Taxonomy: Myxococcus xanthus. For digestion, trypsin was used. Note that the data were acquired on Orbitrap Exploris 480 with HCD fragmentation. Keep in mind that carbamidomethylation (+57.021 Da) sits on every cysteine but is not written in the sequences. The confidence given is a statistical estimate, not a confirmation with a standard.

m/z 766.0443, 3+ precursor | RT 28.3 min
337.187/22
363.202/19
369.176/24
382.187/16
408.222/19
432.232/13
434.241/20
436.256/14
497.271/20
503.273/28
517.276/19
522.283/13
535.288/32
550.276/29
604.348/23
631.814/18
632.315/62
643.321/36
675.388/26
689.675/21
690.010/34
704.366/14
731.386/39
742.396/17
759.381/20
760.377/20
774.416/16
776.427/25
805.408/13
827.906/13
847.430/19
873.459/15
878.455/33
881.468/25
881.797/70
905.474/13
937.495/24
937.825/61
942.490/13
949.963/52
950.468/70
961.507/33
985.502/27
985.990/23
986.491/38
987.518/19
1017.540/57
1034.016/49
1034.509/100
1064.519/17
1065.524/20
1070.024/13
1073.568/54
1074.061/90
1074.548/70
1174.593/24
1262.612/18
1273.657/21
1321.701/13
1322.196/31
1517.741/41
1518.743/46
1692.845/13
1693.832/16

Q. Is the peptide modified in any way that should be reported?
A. No modifications to list.

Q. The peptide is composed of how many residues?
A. 22 amino acid residues.

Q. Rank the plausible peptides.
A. ASAPAPFHPGTPTGEFVEAAWR, probability 99%

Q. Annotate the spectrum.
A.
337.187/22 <APAP internal>
363.202/19 <?>
369.176/24 <?>
382.187/16 <PFH internal>
408.222/19 <?>
432.232/13 <y3>
434.241/20 <?>
436.256/14 <?>
497.271/20 <?>
503.273/28 <y4>
517.276/19 <?>
522.283/13 <?>
535.288/32 <?>
550.276/29 <PAPFH internal>
604.348/23 <?>
631.814/18 <y11 2+>
632.315/62 <y5>
643.321/36 <?>
675.388/26 <?>
689.675/21 <y19 3+>
690.010/34 <y19 3+ 13C>
704.366/14 <?>
731.386/39 <y6>
742.396/17 <?>
759.381/20 <y14 2+>
760.377/20 <parent-NH3 3+>
774.416/16 <?>
776.427/25 <?>
805.408/13 <?>
827.906/13 <y15 2+>
847.430/19 <?>
873.459/15 <?>
878.455/33 <y7>
881.468/25 <?>
881.797/70 <?>
905.474/13 <?>
937.495/24 <?>
937.825/61 <?>
942.490/13 <?>
949.963/52 <y17 2+>
950.468/70 <y17 2+ 13C>
961.507/33 <?>
985.502/27 <?>
985.990/23 <?>
986.491/38 <?>
987.518/19 <?>
1017.540/57 <?>
1034.016/49 <y19 2+>
1034.509/100 <b11>
1064.519/17 <y9>
1065.524/20 <y9 13C>
1070.024/13 <?>
1073.568/54 <?>
1074.061/90 <?>
1074.548/70 <?>
1174.593/24 <?>
1262.612/18 <y11>
1273.657/21 <?>
1321.701/13 <?>
1322.196/31 <?>
1517.741/41 <y14>
1518.743/46 <y14 13C>
1692.845/13 <?>
1693.832/16 <?>